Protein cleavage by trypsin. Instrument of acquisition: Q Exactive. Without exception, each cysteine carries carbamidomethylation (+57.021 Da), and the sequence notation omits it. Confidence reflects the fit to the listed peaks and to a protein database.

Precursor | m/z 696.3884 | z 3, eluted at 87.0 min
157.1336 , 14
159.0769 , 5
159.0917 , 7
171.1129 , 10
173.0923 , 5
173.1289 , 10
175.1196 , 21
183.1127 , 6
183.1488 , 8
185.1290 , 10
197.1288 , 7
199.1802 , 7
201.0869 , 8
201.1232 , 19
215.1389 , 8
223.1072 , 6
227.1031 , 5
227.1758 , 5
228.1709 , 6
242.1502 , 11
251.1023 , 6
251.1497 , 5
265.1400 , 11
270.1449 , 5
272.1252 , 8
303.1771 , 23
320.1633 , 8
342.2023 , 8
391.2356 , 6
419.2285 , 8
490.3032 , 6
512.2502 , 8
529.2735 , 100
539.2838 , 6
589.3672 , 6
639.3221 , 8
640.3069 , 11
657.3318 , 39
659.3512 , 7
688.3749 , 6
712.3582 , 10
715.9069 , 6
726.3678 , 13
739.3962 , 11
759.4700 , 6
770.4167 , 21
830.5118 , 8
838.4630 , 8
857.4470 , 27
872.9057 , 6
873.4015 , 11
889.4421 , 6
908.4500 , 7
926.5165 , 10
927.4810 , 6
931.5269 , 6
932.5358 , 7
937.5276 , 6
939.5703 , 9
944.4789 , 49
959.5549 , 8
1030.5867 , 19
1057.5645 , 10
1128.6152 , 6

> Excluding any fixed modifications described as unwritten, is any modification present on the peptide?
No, there is none to report.

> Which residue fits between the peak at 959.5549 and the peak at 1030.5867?
The spacing comes out at 71.0318. That corresponds to alanine (A), residue mass 71.0371.

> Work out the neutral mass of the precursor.
2086.143 Da. Working: subtract the proton mass 1.00728 from the m/z, then multiply by 3.

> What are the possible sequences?
VKYVVGLAEALSSLQPEQR [confident]

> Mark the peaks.
internal LA-CO 157.1336, internal GL 171.1129, internal AE-CO 173.0923, internal LS-CO 173.1289, y1 175.1196, internal LS-H2O 183.1127, internal LA 185.1290, internal AE 201.0869, internal LS 201.1232, internal PE 227.1031, b2 228.1709, internal LQ 242.1502, y4^2 265.1400, internal AEA 272.1252, y2 303.1771, y5-H2O^2 320.1633, b3 391.2356, internal YVVG 419.2285, b4 490.3032, y4-NH3 512.2502, y4 529.2735, b5 589.3672, y5-H2O 639.3221, y5-NH3 640.3069, y5 657.3318, b14^2 715.9069, b7 759.4700, y6 770.4167, b8 830.5118, y7 857.4470, y8 944.4789, b9 959.5549, b10 1030.5867, y9 1057.5645